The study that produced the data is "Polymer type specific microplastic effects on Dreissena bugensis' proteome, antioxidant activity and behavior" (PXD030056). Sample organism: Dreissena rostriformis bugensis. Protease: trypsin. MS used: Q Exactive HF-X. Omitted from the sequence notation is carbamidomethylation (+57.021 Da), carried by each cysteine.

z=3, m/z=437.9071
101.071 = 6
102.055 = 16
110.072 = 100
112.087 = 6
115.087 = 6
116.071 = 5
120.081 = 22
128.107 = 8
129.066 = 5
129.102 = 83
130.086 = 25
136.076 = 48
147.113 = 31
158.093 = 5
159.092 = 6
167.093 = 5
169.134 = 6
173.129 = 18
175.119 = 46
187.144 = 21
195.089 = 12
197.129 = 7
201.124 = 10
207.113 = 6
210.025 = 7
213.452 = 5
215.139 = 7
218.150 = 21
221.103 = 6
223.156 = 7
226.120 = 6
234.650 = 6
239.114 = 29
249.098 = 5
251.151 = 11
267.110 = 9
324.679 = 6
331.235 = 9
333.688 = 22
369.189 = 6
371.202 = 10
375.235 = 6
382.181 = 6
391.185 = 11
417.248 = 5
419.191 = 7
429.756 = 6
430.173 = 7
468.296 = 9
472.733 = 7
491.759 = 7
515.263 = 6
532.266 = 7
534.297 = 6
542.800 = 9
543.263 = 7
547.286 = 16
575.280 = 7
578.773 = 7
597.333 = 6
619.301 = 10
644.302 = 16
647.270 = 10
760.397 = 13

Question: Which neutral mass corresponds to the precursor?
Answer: Multiplying (m/z − 1.00728) by 3 gives a neutral mass of 1310.699 Da.

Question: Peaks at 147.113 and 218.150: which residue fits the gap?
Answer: Gap: 71.037 | Match: alanine (A) | Residue mass: 71.037

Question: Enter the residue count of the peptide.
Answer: Its length is 11 residues.

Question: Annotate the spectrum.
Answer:
- y1 +K, 147.113
- y2 +A, 218.150
- y3 +I, 331.235
- y4 +H, 468.296
- y4(2+), 234.650
- y5 +E, 597.333
- y6 +Y, 760.397
- y9(3+) +HTI, 371.202
- b2 +VT, 201.124
- y1-18, 129.102
- y1-17, 130.086
- a2, 173.129
- internal-YEH, 430.173
- internal-HTIY, 515.263
- immonium E, 102.055
- immonium H, 110.072
- immonium Y, 136.076

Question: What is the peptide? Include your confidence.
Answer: {"VTHTIYEHIAK": "very strong"}